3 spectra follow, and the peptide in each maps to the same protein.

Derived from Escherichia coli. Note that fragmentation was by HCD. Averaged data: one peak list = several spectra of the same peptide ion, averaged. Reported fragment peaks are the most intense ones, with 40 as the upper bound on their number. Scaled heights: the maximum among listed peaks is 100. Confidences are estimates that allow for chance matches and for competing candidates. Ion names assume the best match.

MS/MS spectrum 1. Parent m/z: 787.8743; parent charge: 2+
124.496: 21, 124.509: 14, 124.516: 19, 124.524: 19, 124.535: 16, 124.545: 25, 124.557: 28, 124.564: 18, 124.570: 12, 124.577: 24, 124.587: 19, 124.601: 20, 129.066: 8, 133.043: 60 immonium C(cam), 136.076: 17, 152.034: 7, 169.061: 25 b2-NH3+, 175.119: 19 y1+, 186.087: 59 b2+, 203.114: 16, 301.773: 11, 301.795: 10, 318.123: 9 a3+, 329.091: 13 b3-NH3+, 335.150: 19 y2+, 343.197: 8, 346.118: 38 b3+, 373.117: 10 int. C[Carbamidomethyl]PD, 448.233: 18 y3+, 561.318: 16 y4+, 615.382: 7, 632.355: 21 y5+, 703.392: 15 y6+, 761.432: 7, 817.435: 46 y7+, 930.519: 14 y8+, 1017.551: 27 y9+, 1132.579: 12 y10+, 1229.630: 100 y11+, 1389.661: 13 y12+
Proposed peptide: GQC[Carbamidomethyl]PDSINAALIC[Carbamidomethyl]R 99%

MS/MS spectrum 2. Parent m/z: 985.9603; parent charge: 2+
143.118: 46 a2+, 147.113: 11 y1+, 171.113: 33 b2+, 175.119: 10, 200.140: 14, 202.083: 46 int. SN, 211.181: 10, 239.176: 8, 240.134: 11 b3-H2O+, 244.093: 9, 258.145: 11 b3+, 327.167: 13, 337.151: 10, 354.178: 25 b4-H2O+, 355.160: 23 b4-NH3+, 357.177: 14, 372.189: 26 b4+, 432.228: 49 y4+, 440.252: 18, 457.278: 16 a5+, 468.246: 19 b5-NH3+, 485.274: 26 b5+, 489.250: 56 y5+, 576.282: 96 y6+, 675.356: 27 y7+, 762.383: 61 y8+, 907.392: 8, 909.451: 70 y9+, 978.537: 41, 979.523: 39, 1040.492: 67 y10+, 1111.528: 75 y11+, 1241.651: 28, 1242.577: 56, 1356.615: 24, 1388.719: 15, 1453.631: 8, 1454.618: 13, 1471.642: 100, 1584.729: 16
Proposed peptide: GISNLNNM[Oxidation]AMFSVSGPGMK 99%

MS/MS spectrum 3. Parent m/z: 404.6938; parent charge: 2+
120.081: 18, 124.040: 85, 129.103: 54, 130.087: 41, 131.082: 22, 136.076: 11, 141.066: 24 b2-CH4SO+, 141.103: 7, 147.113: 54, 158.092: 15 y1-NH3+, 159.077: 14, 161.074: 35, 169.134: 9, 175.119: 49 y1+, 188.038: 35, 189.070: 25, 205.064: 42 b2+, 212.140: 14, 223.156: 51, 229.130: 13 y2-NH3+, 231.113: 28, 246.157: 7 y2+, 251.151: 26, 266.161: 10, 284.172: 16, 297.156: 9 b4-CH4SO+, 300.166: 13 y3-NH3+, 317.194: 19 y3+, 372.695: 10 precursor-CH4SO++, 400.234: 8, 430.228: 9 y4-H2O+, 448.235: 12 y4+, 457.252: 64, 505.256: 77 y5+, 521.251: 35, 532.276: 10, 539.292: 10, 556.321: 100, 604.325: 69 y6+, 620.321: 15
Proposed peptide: GM[Oxidation]VGMAAR 98%

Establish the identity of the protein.
Bifunctional aspartokinase/homoserine dehydrogenase 1 (thrA, P00561).

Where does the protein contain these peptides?
GQCPDSINAALICR (112-125), GISNLNNMAMFSVSGPGMK (308-326), GMVGMAAR (327-334).

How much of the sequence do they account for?
Coverage = 41/820 residues = 5%.